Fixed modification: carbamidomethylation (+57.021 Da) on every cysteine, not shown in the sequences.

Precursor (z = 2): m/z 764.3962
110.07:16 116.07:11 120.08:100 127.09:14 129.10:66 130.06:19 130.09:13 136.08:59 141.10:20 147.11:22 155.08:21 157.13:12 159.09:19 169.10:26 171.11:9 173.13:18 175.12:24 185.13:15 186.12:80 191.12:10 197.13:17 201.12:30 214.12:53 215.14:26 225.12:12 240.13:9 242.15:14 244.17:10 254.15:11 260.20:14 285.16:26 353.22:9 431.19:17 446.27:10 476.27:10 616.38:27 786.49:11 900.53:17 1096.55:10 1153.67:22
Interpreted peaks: y1 +K at 147.11 | y2 +L at 260.20 | y4 +TD at 476.27 | b2 +NV at 214.12 | b3 +A at 285.16 | y1-H2O at 129.10 | y1-NH3 at 130.09 | a2 at 186.12 | int. VA at 171.11 | int. LT-H2O at 197.13 | int. LT at 215.14 | imm(F) at 120.08 | imm(Y) at 136.08 | imm(W) at 159.09
Best hit: NVAFGYLTWTDLK (firm, 99%)
Explained intensity: 55% | Bond coverage: 5 of 12 | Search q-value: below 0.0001

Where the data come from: Taxonomy: Glycine max. Protease: trypsin. Instrument used: Q Exactive HF.